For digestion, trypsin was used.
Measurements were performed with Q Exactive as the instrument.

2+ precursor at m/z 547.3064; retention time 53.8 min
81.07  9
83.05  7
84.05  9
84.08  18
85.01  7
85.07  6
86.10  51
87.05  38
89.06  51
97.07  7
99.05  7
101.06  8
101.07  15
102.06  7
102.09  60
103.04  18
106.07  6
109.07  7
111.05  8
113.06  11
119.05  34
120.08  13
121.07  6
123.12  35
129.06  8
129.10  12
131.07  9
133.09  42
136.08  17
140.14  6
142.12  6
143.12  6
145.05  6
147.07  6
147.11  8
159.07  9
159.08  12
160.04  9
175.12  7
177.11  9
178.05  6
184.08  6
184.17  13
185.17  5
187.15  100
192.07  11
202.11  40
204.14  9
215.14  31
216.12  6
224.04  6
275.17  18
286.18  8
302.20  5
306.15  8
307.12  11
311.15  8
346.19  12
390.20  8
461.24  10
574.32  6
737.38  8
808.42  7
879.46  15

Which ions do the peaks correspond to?
* 84.08 = imm K-NH3
* 86.10 = imm L/I
* 129.10 = y1-H2O+
* 136.08 = imm Y
* 147.11 = y1+
* 187.15 = a2+
* 204.14 = y2+
* 215.14 = b2+
* 275.17 = y3+
* 286.18 = b3+
* 306.15 = internal-AAY
* 390.20 = y4+
* 461.24 = y5+
* 574.32 = y6+
* 737.38 = y7+
* 808.42 = y8+
* 879.46 = y9+

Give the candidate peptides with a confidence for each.
TLAAYLADAGK
How sure: fairly confident, 90%

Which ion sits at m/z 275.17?
The identity of the m/z 275.17 peak is y3+: the last 3 residues (AGK), charge 1+.

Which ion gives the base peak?
m/z 187.15 is due to a2+, that is, the first 2 residues (TL), charge 1+, minus CO.